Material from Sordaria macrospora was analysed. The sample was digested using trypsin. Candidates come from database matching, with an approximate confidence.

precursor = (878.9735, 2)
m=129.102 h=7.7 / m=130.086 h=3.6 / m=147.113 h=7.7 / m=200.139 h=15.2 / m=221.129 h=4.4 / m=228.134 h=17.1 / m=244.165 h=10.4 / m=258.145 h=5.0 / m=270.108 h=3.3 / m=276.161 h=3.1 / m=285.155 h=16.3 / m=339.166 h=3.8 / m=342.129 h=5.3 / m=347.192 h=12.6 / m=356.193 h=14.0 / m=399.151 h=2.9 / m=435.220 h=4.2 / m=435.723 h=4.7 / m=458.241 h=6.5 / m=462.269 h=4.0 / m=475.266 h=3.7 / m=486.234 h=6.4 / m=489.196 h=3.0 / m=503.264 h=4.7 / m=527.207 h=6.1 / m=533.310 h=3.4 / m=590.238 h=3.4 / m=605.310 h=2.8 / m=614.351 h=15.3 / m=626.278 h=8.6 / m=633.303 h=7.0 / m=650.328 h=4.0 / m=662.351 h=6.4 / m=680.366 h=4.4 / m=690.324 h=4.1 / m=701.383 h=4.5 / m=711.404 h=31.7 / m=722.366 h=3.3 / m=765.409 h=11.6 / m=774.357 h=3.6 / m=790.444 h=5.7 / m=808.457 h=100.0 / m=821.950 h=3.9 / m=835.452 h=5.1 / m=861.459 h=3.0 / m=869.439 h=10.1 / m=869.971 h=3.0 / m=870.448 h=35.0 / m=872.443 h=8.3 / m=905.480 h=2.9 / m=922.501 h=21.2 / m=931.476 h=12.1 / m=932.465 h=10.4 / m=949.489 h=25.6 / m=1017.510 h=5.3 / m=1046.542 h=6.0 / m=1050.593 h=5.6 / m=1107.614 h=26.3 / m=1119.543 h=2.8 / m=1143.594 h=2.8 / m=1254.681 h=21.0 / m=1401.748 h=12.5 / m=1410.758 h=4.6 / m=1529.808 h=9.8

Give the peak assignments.
147.11,y(1)
347.19,y(3)
614.35,y(6)
711.40,y(7)
808.46,y(8)
922.50,y(9)
1050.59,y(10)
1107.61,y(11)
1254.68,y(12)
1401.75,y(13)
701.38,y(13)++
1529.81,y(15)
765.41,y(15)++
821.95,y(16)++
228.13,b(2)
285.16,b(3)
356.19,b(4)
503.26,b(5)
650.33,b(6)
835.45,b(8)
949.49,b(9)
1046.54,b(10)
1143.59,b(11)
1410.76,b(14)
129.10,y(1)-H2O
130.09,y(1)-NH3
258.15,y(2)-H2O
790.44,y(8)-H2O
905.48,y(9)-NH3
339.17,b(4)-NH3
486.23,b(5)-NH3
633.30,b(6)-NH3
690.32,b(7)-NH3
931.48,b(9)-H2O
932.47,b(9)-NH3
200.14,a(2)
475.27,a(5)
869.97,parent-H2O++
462.27,PPPGI internal
533.31,PPPGIA internal

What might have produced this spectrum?
NLGAFFGKNPPPGIAEK
Confidence: 0.99

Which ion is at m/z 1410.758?
You are looking at b(14) at m/z 1410.758, which corresponds to the first 14 residues (NLGAFFGKNPPPGI), charge 1+.

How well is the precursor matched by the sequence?
From the calculated m/z, 878.9727, an error of +0.9 ppm follows.

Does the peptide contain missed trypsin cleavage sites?
1 in total, after K8.

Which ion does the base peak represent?
The ion observed at m/z 808.457 is y(8). It represents the last 8 residues (PPPGIAEK), charge 1+.